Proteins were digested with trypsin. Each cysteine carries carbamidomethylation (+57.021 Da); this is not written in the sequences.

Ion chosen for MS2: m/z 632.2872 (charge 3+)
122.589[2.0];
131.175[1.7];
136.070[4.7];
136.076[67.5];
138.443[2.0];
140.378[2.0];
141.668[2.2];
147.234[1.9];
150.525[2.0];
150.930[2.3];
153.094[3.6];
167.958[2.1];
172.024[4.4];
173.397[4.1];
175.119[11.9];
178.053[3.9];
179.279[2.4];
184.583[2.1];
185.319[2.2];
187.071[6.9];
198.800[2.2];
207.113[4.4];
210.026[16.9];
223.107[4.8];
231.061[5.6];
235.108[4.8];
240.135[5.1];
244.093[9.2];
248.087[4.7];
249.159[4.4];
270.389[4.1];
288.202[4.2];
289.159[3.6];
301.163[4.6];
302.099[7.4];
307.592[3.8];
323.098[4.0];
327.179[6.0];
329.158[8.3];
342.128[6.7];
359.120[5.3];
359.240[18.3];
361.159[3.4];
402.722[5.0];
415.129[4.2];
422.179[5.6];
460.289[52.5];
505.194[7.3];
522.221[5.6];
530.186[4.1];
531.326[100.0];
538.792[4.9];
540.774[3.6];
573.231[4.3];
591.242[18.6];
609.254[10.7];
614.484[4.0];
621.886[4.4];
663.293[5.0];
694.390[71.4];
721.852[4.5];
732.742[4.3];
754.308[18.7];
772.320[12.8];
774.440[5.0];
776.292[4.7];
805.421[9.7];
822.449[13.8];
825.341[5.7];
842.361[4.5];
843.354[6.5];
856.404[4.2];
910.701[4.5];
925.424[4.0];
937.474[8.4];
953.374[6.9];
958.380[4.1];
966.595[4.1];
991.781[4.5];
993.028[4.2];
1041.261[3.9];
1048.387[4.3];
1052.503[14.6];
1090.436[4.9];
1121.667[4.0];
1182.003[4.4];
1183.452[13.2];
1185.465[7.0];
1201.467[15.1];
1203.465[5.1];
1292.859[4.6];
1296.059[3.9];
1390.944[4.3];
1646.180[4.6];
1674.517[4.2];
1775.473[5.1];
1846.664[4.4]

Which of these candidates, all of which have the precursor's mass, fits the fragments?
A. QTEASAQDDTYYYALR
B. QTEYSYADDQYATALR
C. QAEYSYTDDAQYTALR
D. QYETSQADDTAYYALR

Candidate B.

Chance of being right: 99%
Peaks accounted for: y1 at 175.119, y2 at 288.202, y3 at 359.240, y4 at 460.289, y5 at 531.326, y6 at 694.390, y7 at 822.449, y8 at 937.474, y9 at 1052.503, b4 at 522.221, b5 at 609.254, b6 at 772.320, b7 at 843.354, b8 at 958.380, b10 at 1201.467, y7-17 at 805.421, y7-18^2 at 402.722, b3-17 at 342.128, b4-17 at 505.194, b5-18 at 591.242, b6-18 at 754.308, b7-18 at 825.341, b10-18 at 1183.452, internal-AD at 187.071, internal-YA-28 at 207.113, internal-DD at 231.061, internal-YA at 235.108, internal-DQ at 244.093, internal-ADD at 302.099, internal-DDQ at 359.120, Imm-Y at 136.076